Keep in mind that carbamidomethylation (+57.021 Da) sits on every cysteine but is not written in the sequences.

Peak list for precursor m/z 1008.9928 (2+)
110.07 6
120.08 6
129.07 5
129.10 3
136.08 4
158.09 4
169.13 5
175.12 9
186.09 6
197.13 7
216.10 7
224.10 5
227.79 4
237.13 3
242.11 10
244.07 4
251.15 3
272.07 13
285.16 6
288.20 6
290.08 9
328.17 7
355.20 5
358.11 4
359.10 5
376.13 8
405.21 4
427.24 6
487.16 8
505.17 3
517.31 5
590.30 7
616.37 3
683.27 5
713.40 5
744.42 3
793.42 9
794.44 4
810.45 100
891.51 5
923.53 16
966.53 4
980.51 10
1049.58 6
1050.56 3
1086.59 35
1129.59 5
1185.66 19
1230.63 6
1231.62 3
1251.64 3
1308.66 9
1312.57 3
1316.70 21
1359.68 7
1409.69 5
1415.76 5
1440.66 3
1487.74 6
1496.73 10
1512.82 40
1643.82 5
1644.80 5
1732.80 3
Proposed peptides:
#1 ECSQPVMVYIPPQAELR (90%)
Modifications: only the fixed ones
Elemental formula: C88H141N23O27S2
Error: -4.9 ppm
Stretches of unproven order: E1-C2, S3-Q4, P11-E15
Marked peaks:
110.07 6 ?
120.08 6 ?
129.07 5 ?
129.10 3 ?
136.08 4 imm. Y
158.09 4 y1-17
169.13 5 PV-28 internal
175.12 9 y1
186.09 6 ?
197.13 7 PV internal
216.10 7 SQ internal
224.10 5 ?
227.79 4 ?
237.13 3 ?
242.11 10 ?
244.07 4 ?
251.15 3 ?
272.07 13 b2-18
285.16 6 ?
288.20 6 y2
290.08 9 b2
328.17 7 PVM internal
355.20 5 ?
358.11 4 ?
359.10 5 b3-18
376.13 8 CSQ internal
405.21 4 ?
427.24 6 PVMV internal
487.16 8 b4-18
505.17 3 b4
517.31 5 ?
590.30 7 PVMVY internal
616.37 3 ?
683.27 5 ?
713.40 5 ?
744.42 3 ?
793.42 9 y7-17
794.44 4 ?
810.45 100 y7
891.51 5 ?
923.53 16 y8
966.53 4 ?
980.51 10 ?
1049.58 6 ?
1050.56 3 ?
1086.59 35 y9
1129.59 5 ?
1185.66 19 y10
1230.63 6 ?
1231.62 3 ?
1251.64 3 ?
1308.66 9 ?
1312.57 3 ?
1316.70 21 y11
1359.68 7 ?
1409.69 5 ?
1415.76 5 y12
1440.66 3 ?
1487.74 6 ?
1496.73 10 ?
1512.82 40 y13
1643.82 5 ?
1644.80 5 ?
1732.80 3 ?

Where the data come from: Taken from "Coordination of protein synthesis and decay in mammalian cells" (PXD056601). Sample origin: Mus musculus. Proteins were cut into peptides with trypsin. The mass spectrometer used was Orbitrap Exploris 480, with HCD as the fragmentation method.